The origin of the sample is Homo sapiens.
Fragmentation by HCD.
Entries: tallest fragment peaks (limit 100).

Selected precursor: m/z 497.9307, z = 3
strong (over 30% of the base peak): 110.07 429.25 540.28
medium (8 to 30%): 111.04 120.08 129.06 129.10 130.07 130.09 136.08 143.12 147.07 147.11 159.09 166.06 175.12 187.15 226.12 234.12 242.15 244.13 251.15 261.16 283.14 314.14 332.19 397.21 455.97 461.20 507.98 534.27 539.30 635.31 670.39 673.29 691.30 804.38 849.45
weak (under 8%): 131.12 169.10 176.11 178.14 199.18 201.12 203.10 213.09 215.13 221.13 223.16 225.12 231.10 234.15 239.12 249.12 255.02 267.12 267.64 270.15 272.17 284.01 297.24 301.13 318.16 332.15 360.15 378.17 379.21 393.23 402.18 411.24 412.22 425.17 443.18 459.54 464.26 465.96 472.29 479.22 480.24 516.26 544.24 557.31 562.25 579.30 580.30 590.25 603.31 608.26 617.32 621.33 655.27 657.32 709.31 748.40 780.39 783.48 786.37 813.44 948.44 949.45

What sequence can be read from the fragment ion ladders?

The 3+ precursor at m/z 497.9307 corresponds to a neutral mass of 1490.770 Da.

y series (read from the C-terminus; start 19.018, water plus a proton):
y1 147.11: +128.09 = K
y2 261.16: +114.05 = N
y3 332.19: +71.03 = A
y4 429.25: +97.06 = P
y5 557.31: +128.06 = Q
y6 670.39: +113.08 = L/I
y7 783.48: +113.09 = L/I
Last y ion to MH+: 708.30 = a gap that this step does not resolve

Reading from the N-terminal end, the b series starts at a proton (1.007):
b2 249.12: +248.11 = possibly F + T
b3 378.17: +129.05 = E
b4 479.22: +101.05 = T
b5 608.26: +129.04 = E
b6 709.31: +101.05 = T

Reading, N- to C-terminus: [gap 248.11]ETETLLQPANK (unresolved stretches are given as masses). Each L may be isoleucine.

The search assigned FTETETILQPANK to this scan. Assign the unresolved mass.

The gap of 248.11 is FT, calculated 248.116.
Its calculated mass is 1490.762 Da, and the precursor gives 1490.770.

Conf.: 0.99
Peaks accounted for:
120.08 → immonium F
129.10 → y1-H2O
130.09 → y1-NH3
147.11 → y1
215.13 → y4²⁺
221.13 → a2
244.13 → y2-NH3
249.12 → b2
261.16 → y2
283.14 → internal PAN
332.19 → y3
360.15 → b3-H2O
378.17 → b3
411.24 → y4-H2O
412.22 → y4-NH3
429.25 → y4
461.20 → b4-H2O
479.22 → b4
540.28 → y5-NH3
557.31 → y5
590.25 → b5-H2O
608.26 → b5
670.39 → y6
691.30 → b6-H2O
709.31 → b6
783.48 → y7
804.38 → b7-H2O